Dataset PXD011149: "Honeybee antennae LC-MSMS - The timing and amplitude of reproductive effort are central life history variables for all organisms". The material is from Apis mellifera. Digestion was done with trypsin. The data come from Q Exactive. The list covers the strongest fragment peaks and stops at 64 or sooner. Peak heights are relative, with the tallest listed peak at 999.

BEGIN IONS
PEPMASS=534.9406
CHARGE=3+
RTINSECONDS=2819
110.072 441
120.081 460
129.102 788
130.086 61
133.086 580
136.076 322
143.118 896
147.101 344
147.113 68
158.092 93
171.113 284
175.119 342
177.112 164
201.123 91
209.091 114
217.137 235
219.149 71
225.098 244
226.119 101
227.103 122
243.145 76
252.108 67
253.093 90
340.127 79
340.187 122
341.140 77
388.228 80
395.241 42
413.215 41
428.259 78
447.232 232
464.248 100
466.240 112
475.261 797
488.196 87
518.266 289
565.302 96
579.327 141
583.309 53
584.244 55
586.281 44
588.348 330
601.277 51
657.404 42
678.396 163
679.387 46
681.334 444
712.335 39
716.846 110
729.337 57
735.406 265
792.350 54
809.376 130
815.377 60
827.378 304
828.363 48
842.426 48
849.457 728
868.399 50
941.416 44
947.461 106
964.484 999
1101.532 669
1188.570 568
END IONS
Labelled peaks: H immonium 110.072, F immonium 120.081, a2 143.118, y1-NH3 158.092, b2 171.113, y1 175.119, internal LS 201.123, internal SH 225.098, internal HD 253.093, internal SHD 340.127, y3 388.228, y4 475.261, y10-NH3^2+ 586.281, y5 588.348, y12^2+ 716.846, y6 735.406, y7 849.457, b8 868.399, y8-NH3 947.461, y8 964.484, y9 1101.532, y10 1188.570
Best match: AVMLSHDNFLSNVR (confident, 99%)
Modifications: none | Monoisotopic mass: 1601.7984 Da | Precursor error: +1.0 ppm | Backbone bonds with an ion: 10 of 13 | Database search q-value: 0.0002 | Protein: long-chain-fatty-acid--CoA ligase (551837, A0A7M7H593) | Taxon: Apis mellifera | Neutral mass: 1601.800 Da